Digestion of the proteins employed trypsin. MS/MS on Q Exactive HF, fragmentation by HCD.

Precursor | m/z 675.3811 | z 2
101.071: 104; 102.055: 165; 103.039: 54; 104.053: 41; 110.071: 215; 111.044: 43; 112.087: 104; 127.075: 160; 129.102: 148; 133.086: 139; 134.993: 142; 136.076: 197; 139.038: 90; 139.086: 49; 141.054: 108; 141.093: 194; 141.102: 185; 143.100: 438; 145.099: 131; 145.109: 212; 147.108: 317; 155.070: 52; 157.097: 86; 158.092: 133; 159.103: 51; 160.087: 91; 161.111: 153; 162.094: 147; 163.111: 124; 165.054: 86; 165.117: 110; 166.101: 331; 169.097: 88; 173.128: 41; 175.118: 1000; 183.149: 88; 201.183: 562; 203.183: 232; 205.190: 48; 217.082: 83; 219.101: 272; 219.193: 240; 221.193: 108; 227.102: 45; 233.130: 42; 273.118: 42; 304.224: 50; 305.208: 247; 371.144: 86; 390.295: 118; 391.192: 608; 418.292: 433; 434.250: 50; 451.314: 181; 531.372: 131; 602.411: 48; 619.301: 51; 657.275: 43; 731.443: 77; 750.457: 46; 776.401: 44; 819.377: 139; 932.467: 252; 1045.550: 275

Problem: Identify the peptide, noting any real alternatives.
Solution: (+304.21)-ILAELDTDR, confident

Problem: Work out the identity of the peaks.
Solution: {"102.06": "Imm-E", "112.09": "Imm-R-NH3", "158.09": "y1-NH3", "175.12": "y1", "273.12": "y2-NH3", "305.21": "tag ion", "390.30": "a1", "391.19": "y3", "418.29": "b1", "531.37": "b2", "602.41": "b3", "619.30": "y5", "731.44": "b4", "819.38": "y7", "932.47": "y8"}

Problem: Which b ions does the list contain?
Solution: b1, b2, b3 and b4.

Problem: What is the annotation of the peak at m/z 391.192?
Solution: What appears at m/z 391.192 is y3, namely the last 3 residues (TDR), charge 1+.

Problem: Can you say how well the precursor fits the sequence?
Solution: The deviation from the calculated m/z of 675.3825 is -2.1 ppm.

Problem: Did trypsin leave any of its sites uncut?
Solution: None present.